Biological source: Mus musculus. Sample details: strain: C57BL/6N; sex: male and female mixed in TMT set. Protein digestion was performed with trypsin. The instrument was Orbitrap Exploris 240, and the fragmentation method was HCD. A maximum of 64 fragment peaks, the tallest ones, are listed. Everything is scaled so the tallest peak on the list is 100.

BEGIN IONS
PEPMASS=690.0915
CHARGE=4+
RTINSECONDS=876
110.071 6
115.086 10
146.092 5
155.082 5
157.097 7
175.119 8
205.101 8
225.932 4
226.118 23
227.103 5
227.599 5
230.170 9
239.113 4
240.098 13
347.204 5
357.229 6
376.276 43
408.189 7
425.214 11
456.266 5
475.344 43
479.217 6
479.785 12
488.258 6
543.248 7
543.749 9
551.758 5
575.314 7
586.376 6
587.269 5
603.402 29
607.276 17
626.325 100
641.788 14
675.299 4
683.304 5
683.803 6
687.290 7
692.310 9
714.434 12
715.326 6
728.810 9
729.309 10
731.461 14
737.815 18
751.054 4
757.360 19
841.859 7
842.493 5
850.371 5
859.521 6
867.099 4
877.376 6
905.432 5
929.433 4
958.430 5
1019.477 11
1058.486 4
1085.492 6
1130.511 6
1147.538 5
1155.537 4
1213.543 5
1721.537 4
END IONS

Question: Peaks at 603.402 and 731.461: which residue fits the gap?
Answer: The residue matching the gap of 128.059 is glutamine (Q), residue mass 128.059.

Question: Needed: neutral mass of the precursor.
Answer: The calculation (m/z − 1.00728) × 4 returns 2756.337 Da.

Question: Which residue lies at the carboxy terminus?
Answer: Lysine, i.e. K.

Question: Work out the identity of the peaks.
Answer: 376.28 is y(1) +K[+229.1629], 475.34 is y(2) +V, 603.40 is y(3) +Q, 731.46 is y(4) +Q, 859.52 is y(5) +Q, 587.27 is b(5), 715.33 is b(6) +Q, 239.11 is b(6)+++, 479.22 is b(8)++ +NQ, 1085.49 is b(9) +Q, 543.25 is b(9)++, 1213.54 is b(10) +Q, 607.28 is b(10)++, 687.29 is b(11)++ +C[+57.0215], 737.82 is b(12)++ +T, 850.37 is b(14)++ +PQ, 586.38 is y(3)-NH3, 714.43 is y(4)-NH3, 842.49 is y(5)-NH3, 728.81 is b(12)-H2O++, 841.86 is b(14)-NH3++, 877.38 is b(15)-NH3++, 157.10 is a(2), 226.12 is int. PQ, 425.21 is int. PQAQ, 110.07 is imm. H, 230.17 is intact tag, 543.75 is b(9)++ isotope, 729.31 is b(12)-H2O++ isotope

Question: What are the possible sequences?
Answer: PSHQHQNQQQC[+57.0215]TPQAQQQQVK[+229.1629] [0.99]